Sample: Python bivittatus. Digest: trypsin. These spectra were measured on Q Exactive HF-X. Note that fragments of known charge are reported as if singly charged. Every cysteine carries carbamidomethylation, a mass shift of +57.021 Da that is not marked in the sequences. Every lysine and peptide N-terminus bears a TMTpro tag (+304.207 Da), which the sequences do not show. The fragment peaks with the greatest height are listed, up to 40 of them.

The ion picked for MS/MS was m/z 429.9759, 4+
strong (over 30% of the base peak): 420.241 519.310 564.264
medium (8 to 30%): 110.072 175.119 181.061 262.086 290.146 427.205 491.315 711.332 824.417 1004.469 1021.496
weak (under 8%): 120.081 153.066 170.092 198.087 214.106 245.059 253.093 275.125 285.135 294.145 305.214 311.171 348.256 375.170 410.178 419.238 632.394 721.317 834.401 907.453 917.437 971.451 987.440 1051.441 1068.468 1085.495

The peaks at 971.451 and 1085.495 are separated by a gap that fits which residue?
The observed gap, 114.044, agrees with the residue mass of asparagine (N), 114.043.

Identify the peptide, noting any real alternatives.
DVINM(ox)LFHHDR
P(correct): 0.99
Close rivals: none in contention

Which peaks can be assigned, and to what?
y1 175.119
y2 290.146
y3 427.205
y3²⁺ 214.106
y4 564.264
y5 711.332
y6 824.417
y7 971.451
y8 1085.495
b1 420.241
b2 519.310
b3 632.394
y3-NH3 410.178
y7-CH4SO 907.453
y8-CH4SO 1021.496
y8-NH3 1068.468
a2 491.315
int(HD) 253.093
int(NM(ox)) 262.086
int(HH) 275.125
int(FH) 285.135
int(INM(ox)) 375.170
imm(H) 110.072
imm(F) 120.081
intact tag 305.214

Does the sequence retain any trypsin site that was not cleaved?
The peptide contains none.